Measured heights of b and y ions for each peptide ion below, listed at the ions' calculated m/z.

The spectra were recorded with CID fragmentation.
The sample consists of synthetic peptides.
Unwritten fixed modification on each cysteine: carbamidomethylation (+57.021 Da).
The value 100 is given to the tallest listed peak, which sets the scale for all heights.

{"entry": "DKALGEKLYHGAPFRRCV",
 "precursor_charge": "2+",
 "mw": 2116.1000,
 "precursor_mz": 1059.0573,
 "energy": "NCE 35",
 "mzs": [315.166,428.250,434.218,485.272,550.283,578.311,590.319,614.314,631.814,642.341,688.356,737.388,742.409,752.404,764.401,834.440,842.452,845.436,855.493,901.978,905.477,920.502,937.496,962.499,1001.544,1018.557],
 "intensities": [1,1,1,1,1,1,1,1,1,1,1,1,1,9,1,1,1,2,1,2,1,5,4,2,100,2],
 "label": ["b3","b4","y3","b5","y9 2+","b10 2+","y4","b6","y10 2+","b12 2+","y11 2+","y5","b7","y12 2+","b14 2+","y6","b15 2+","y14 2+","b8","y15 2+","y7","b16 2+","y16 2+","y8","y17 2+","b9"]}

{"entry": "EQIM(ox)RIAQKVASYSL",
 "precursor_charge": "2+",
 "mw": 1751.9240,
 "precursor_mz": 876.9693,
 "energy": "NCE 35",
 "mzs": [258.108,371.193,382.197,384.219,448.248,469.229,483.766,493.758,518.228,540.266,540.308,557.805,607.340,618.359,639.335,642.858,674.329,686.374,691.877,748.419,767.430,767.906,787.413,811.422,812.448,858.450,895.488,966.525,986.509,1079.609,1114.604,1213.672,1235.711,1284.709,1371.741,1382.746,1495.830,1534.805],
 "intensities": [1,3,5,1,1,5,1,2,2,16,16,14,40,6,24,29,21,17,9,19,59,59,42,33,44,83,9,17,100,4,53,76,5,16,2,3,2,1],
 "label": ["b2","b3","y3","y7 2+","y8 2+","y4","y9 2+","b8 2+","b4","y5","y10 2+","b9 2+","b10 2+","y11 2+","y6","b11 2+","b5","b12 2+","y12 2+","y13 2+","y7","b13 2+","b6","b14 2+","y14 2+","b7","y8","y9","b8","y10","b9","b10","y11","b11","b12","y12","y13","b13"]}

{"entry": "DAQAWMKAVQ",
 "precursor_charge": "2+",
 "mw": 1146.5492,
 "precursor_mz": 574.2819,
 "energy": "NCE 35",
 "mzs": [159.095,187.071,246.145,315.130,317.182,381.702,386.167,416.195,417.221,445.277,451.713,481.250,501.247,516.768,576.317,703.287,762.397,831.382,833.434,902.419,961.492,1001.487,1032.530],
 "intensities": [1,2,5,10,2,1,20,1,1,15,4,17,12,3,1,13,34,3,25,16,1,100,1],
 "label": ["immonium W","b2","y2","b3","y3","y6 2+","b4","b7 2+","y7 2+","y4","b8 2+","y8 2+","b9 2+","y9 2+","y5","b6","y6","b7","y7","b8","y8","b9","y9"]}

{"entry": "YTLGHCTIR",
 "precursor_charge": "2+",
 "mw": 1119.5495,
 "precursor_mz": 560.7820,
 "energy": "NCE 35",
 "mzs": [175.119,265.118,275.144,288.203,343.674,372.185,378.202,389.251,417.184,428.727,435.224,473.726,479.250,549.281,572.283,686.340,732.313,743.362,833.361,856.446,946.445,957.493],
 "intensities": [6,13,4,5,29,23,1,13,2,100,7,10,47,50,11,47,6,95,4,55,10,3],
 "label": ["y1","b2","y4 2+","y2","y5 2+","y6 2+","b3","y3","b7 2+","y7 2+","b4","b8 2+","y8 2+","y4","b5","y5","b6","y6","b7","y7","b8","y8"]}

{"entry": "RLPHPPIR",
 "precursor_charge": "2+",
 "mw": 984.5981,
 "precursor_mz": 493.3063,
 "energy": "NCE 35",
 "mzs": [175.119,270.192,288.203,301.182,310.187,358.714,367.245,385.256,406.250,415.256,482.309,504.304,601.357,619.367,698.410,716.420,811.494,829.504],
 "intensities": [23,3,100,1,4,16,8,14,9,50,11,2,45,5,47,19,9,18],
 "label": ["y1","b2","y2","b5 2+","y5 2+","y6 2+","b3","y3","b7 2+","y7 2+","y4","b4","b5","y5","b6","y6","b7","y7"]}

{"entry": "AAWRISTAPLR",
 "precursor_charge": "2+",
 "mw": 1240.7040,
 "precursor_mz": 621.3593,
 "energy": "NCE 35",
 "mzs": [175.119,279.174,288.203,329.161,343.193,379.232,385.256,429.235,456.293,457.283,477.761,485.262,534.303,550.322,557.341,585.841,598.346,644.373,685.378,757.457,786.426,857.463,913.558,954.516,1067.600,1099.637],
 "intensities": [10,1,2,6,4,2,32,1,26,19,1,34,4,5,34,12,26,89,9,96,17,100,3,4,66,1],
 "label": ["y1","y5 2+","y2","b3","b6 2+","y7 2+","y3","b8 2+","y4","y8 2+","b9 2+","b4","b10 2+","y9 2+","y5","y10 2+","b5","y6","b6","y7","b7","b8","y8","b9","b10","y9"]}

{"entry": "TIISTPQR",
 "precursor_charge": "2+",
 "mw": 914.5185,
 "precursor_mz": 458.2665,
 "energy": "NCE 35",
 "mzs": [175.119,215.139,251.143,294.659,303.178,328.223,351.201,400.230,407.743,415.255,501.278,516.303,588.310,613.356,701.394,741.414,814.478],
 "intensities": [1,36,1,1,1,12,8,11,1,3,5,3,30,1,100,1,1],
 "label": ["y1","b2","y4 2+","y5 2+","y2","b3","y6 2+","y3","y7 2+","b4","y4","b5","y5","b6","y6","b7","y7"]}

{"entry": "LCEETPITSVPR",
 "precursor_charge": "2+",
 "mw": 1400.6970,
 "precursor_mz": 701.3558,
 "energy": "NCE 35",
 "mzs": [272.172,274.122,371.240,385.232,403.165,458.272,500.277,532.207,559.320,564.798,633.255,644.814,672.404,730.308,769.457,843.392,870.504,944.439,999.547,1031.471,1128.589,1130.540,1227.593,1288.620],
 "intensities": [21,15,8,1,8,15,1,13,18,1,24,15,5,1,100,10,32,7,23,7,53,17,1,1],
 "label": ["y2","b2","y3","y7 2+","b3","y4","y9 2+","b4","y5","y10 2+","b5","y11 2+","y6","b6","y7","b7","y8","b8","y9","b9","y10","b10","b11","y11"]}

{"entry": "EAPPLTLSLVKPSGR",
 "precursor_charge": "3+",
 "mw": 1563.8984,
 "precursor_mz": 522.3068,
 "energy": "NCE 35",
 "mzs": [175.119,201.087,208.616,232.140,298.140,378.740,395.193,416.225,422.256,508.277,529.322,544.320,575.348,585.864,609.324,623.874,634.390,643.389,667.390,682.917,695.901,718.435,722.408,756.473,809.440,843.505,922.524,956.589],
 "intensities": [1,2,1,1,1,4,1,19,20,1,70,1,1,13,1,1,100,1,1,81,1,1,1,1,1,1,1,1],
 "label": ["y1","b2","y4 2+","y2","b3","y7 2+","b4","y4","y8 2+","b5","y10 2+","y5","b11 2+","y11 2+","b6","b12 2+","y12 2+","y6","b13 2+","y13 2+","b14 2+","y14 2+","b7","y7","b8","y8","b9","y9"]}

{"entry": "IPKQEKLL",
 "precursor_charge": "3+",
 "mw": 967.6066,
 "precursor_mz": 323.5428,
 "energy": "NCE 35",
 "mzs": [132.102,187.144,211.144,234.152,245.186,298.674,315.695,339.239,362.721,373.281,379.742,419.263,428.269,467.298,502.324,596.340,630.382,724.435],
 "intensities": [1,1,1,1,1,1,1,1,3,1,3,2,100,1,1,1,1,1],
 "label": ["y1","y3 2+","b2","b4 2+","y2","b5 2+","y5 2+","b3","b6 2+","y3","y6 2+","b7 2+","y7 2+","b4","y4","b5","y5","b6"]}